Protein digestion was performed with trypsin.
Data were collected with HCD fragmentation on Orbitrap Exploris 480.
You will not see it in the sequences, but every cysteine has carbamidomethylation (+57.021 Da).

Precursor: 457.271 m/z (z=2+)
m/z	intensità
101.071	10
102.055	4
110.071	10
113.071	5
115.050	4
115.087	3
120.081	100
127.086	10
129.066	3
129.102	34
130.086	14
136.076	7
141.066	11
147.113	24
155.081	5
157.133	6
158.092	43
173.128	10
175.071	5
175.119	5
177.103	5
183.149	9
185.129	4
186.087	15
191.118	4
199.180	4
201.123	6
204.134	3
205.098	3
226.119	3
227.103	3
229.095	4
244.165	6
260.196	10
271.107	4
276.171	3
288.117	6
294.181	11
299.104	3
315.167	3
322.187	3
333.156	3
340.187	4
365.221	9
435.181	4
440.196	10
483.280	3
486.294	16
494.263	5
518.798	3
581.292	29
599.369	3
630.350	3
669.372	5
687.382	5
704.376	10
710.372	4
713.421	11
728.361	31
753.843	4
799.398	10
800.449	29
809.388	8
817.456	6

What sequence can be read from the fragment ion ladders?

The 2+ precursor at m/z 457.271 corresponds to a neutral mass of 912.527 Da.

The y ladder begins at 19.018 (water plus a proton) and is read from the C-terminus:
y1 147.113: +128.095 = K
y2 260.196: +113.083 = L/I
y4 486.294: +226.098 = possibly E + P
y5 599.369: +113.075 = L/I
y6 713.421: +114.052 = N
y7 800.449: +87.028 = S
Last y ion to MH+: 113.09 = L/I

b ions: N-terminus first, starting mass one proton (1.007):
b2 201.123: +200.116 = possibly L/I + S, or T + V
b3 315.167: +114.044 = N

Reading, N- to C-terminus: LSNL[gap 226.098]LK (unresolved stretches are given as masses). L stands for leucine or isoleucine, which have the same mass.

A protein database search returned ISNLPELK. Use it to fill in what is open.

- PE: calculated 226.095, observed 226.098
The whole peptide comes to 912.528 Da, against 912.527 measured.

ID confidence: 0.99
Fragment ions: 129.102 -> y1-H2O | 800.449 -> y7 | 147.113 -> y1 | 486.294 -> y4 | 130.086 -> y1-NH3 | 713.421 -> y6 | 173.128 -> a2 | 260.196 -> y2 | 201.123 -> b2 | 102.055 -> E immonium | 315.167 -> b3 | 599.369 -> y5
Looks chimeric with: NAFSEAFK (2+), giving 186.087 -> b2 | 294.181 -> y2 | 333.156 -> b3 | 494.263 -> y4 | 581.292 -> y5 | 728.361 -> y6 | 799.398 -> y7